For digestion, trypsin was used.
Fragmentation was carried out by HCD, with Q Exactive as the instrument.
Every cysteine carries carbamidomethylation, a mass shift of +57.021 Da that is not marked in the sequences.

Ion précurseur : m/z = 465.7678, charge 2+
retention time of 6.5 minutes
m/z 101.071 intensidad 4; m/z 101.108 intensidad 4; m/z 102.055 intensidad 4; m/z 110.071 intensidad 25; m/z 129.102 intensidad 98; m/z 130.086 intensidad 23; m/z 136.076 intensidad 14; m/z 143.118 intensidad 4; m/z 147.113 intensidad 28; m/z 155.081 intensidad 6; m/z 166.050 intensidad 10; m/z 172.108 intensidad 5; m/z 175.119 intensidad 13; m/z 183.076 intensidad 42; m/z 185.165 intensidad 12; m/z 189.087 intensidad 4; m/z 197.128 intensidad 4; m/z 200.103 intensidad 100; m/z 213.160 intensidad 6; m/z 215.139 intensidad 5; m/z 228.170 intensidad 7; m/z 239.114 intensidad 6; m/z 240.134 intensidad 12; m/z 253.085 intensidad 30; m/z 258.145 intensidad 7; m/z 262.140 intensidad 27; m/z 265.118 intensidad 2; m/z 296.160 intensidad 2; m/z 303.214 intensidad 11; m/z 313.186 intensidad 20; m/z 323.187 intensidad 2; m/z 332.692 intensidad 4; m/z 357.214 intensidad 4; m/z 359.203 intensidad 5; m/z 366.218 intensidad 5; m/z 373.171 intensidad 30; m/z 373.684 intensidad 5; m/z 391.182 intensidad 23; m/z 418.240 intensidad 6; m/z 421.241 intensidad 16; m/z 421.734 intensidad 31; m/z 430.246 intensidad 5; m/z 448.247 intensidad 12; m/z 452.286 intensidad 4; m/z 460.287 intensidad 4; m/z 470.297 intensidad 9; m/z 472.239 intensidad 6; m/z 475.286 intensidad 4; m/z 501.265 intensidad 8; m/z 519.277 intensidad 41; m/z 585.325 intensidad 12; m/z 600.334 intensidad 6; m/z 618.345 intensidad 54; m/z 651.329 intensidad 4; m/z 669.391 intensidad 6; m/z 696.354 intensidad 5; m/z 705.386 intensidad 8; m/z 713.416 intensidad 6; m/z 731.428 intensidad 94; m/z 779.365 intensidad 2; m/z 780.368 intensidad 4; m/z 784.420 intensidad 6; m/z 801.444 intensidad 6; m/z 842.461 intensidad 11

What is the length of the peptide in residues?
Residue count: 8.

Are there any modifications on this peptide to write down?
No, none to report.

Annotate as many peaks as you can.
101.071  imm. Q
101.108  imm. K
102.055  imm. E
129.102  y1-18
130.086  y1-17
147.113  y1
172.108  a2
183.076  b2-17
185.165  internal-LV-28
200.103  b2
213.160  internal-LV
228.170  internal-VK
240.134  internal-KE-18
258.145  internal-KE
262.140  y2
296.160  b3-17
313.186  b3
357.214  y6-18(2+)
366.218  y6(2+)
373.171  y3-18
391.182  y3
421.241  y7-18(2+)
421.734  y7-17(2+)
430.246  y7(2+)
470.297  internal-LVKE
472.239  internal-VKED
501.265  y4-18
519.277  y4
600.334  y5-18
618.345  y5
669.391  b6
713.416  y6-18
731.428  y6
784.420  b7
842.461  y7-17

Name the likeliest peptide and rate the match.
1. AQLVKEDK (prob. 0.99)

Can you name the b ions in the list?
b2, b3, b6 and b7.

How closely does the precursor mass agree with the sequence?
The expected m/z is 465.7664, making the error +3.1 ppm.